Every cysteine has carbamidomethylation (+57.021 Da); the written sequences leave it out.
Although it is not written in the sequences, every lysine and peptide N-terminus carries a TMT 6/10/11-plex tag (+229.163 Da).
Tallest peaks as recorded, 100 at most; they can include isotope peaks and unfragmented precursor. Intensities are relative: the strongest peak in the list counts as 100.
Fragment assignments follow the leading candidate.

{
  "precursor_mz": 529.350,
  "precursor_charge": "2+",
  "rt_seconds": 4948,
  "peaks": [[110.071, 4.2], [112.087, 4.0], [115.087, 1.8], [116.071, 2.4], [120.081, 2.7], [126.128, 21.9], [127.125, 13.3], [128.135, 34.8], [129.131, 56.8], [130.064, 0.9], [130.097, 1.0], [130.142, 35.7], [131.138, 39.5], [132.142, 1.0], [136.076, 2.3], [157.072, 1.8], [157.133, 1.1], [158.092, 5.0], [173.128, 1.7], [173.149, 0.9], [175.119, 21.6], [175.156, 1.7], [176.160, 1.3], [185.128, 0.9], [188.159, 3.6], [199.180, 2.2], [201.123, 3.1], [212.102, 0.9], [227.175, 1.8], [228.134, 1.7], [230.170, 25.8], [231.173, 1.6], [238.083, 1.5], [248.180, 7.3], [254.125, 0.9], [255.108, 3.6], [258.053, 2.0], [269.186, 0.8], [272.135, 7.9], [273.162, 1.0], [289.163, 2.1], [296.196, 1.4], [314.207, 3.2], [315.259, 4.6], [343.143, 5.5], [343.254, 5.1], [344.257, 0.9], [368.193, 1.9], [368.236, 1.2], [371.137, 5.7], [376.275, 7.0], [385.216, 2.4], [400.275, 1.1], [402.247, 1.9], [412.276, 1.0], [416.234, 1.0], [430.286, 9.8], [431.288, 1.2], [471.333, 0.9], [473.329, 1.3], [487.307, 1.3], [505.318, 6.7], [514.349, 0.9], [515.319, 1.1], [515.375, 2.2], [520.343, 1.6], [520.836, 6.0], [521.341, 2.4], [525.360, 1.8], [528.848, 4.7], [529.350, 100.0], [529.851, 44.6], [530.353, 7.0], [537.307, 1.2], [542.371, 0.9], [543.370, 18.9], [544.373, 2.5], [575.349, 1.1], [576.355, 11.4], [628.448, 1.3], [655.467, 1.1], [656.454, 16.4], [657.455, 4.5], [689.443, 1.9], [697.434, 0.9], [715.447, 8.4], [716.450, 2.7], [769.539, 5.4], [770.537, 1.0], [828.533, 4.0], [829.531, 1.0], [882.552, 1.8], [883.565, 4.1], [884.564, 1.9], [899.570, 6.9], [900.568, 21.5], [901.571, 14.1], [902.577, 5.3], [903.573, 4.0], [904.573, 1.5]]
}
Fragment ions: 175.119 -> y1 +R, 289.163 -> y2 +N, 402.247 -> y3 +L, 715.447 -> y6 +SLI, 343.254 -> b1 +L, 430.286 -> b2 +S, 543.370 -> b3 +L, 656.454 -> b4 +I, 769.539 -> b5 +L, 158.092 -> y1-NH3, 272.135 -> y2-NH3, 385.216 -> y3-NH3, 697.434 -> y6-H2O, 412.276 -> b2-H2O, 525.360 -> b3-H2O, 315.259 -> a1, 515.375 -> a3, 520.343 -> parent-H2O(2+), 520.836 -> parent-NH3(2+), 529.350 -> parent(2+), 296.196 -> internal SLI-H2O, 314.207 -> internal SLI, 112.087 -> imm(R-NH3), 230.170 -> whole tag, 126.128 -> reporter, 127.125 -> reporter, 128.135 -> reporter, 129.131 -> reporter, 130.142 -> reporter, 131.138 -> reporter, 132.142 -> reporter+i, 231.173 -> whole tag+i, 344.257 -> b1+i, 431.288 -> b2+i, 521.341 -> parent-NH3(2+)+i, 529.851 -> parent(2+)+i, 530.353 -> parent(2+)+2i, 544.373 -> b3+i, 657.455 -> b4+i, 716.450 -> y6+i, 770.537 -> b5+i
Match: LSLILNR
Probability: 99%
Could also be: n/a
Chemical formula: C45[13C]4H89N12[15N]O12 | Measured neutral mass: 1056.685 Da | Peptide ends: one end was not made by the enzyme

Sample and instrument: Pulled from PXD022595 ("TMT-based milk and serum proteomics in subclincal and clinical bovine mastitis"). organism=Bos taurus. The sample: material: serum. Protease: trypsin. These spectra were measured on Q Exactive.